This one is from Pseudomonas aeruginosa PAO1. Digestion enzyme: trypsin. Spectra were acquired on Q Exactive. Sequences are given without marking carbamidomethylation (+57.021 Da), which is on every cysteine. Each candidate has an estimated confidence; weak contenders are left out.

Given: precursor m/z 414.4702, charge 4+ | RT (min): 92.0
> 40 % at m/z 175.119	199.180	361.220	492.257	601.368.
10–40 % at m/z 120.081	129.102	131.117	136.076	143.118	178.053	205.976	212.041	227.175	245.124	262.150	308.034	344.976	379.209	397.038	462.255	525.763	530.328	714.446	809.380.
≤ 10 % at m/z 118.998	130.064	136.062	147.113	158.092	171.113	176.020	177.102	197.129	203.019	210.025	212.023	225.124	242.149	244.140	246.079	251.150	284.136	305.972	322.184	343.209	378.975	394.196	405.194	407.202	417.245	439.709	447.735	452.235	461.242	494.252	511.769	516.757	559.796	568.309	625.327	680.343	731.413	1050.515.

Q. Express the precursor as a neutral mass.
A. Mass (neutral) 1653.852 Da, computed as (m/z − 1.00728) × 4.

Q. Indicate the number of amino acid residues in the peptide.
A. Its length is 14 residues.

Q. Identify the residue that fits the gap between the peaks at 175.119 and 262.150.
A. A gap of 87.031 fits serine (S), residue mass 87.032.

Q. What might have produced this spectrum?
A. {"LQHLKEGDELMVSR": 0.99}

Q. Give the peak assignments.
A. 175.119 is y1, 262.150 is y2, 361.220 is y3, 492.257 is y4, 242.149 is b2, 379.209 is b3, 461.242 is b8(2+), 1050.515 is b9, 525.763 is b9(2+), 494.252 is b13(3+), 158.092 is y1-NH3, 244.140 is y2-H2O, 245.124 is y2-NH3, 343.209 is y3-H2O, 225.124 is b2-NH3, 731.413 is b6-H2O, 452.235 is b8-H2O(2+), 516.757 is b9-H2O(2+)

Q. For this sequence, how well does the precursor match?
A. Calculation gives m/z 414.4700, hence an error of +0.5 ppm.